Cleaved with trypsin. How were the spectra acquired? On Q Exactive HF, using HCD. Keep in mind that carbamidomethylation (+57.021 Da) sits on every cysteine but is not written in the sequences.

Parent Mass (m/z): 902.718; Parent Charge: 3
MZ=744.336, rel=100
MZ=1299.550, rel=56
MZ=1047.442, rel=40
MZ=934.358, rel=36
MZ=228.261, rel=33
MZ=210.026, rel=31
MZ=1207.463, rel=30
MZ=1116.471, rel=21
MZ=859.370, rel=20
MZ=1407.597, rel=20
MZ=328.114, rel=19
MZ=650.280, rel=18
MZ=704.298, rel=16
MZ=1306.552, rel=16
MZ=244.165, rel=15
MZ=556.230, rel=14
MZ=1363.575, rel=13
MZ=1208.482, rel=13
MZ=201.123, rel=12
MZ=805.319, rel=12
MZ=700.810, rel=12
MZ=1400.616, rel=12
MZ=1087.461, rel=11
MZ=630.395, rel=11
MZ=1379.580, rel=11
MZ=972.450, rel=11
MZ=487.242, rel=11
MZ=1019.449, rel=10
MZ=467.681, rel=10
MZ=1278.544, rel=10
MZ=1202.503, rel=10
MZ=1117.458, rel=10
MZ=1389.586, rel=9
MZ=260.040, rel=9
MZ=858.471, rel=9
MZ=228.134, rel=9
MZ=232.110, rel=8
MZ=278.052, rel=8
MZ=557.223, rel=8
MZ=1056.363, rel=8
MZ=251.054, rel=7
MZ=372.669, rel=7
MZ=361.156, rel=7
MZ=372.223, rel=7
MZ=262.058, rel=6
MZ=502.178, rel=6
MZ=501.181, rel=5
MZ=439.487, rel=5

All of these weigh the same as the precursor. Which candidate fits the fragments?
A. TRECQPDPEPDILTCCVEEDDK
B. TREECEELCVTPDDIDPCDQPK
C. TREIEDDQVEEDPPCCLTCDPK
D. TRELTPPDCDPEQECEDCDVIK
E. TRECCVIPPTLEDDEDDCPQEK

B (TREECEELCVTPDDIDPCDQPK).

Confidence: 99%
Interpreted peaks:
mz,ion
244.165,y2
372.223,y3
487.242,y4
744.336,y6
372.669,y6^2
859.370,y7
972.450,y8
1087.461,y9
1202.503,y10
1299.550,y11
650.280,y11^2
1400.616,y12
700.810,y12^2
805.319,b6
934.358,b7
467.681,b7^2
1047.442,b8
1207.463,b9
1306.552,b10
1407.597,b11
704.298,b11^2
1389.586,b11-H2O
1019.449,a8
1278.544,a10
201.123,VT internal
328.114,PDD internal
361.156,CVT internal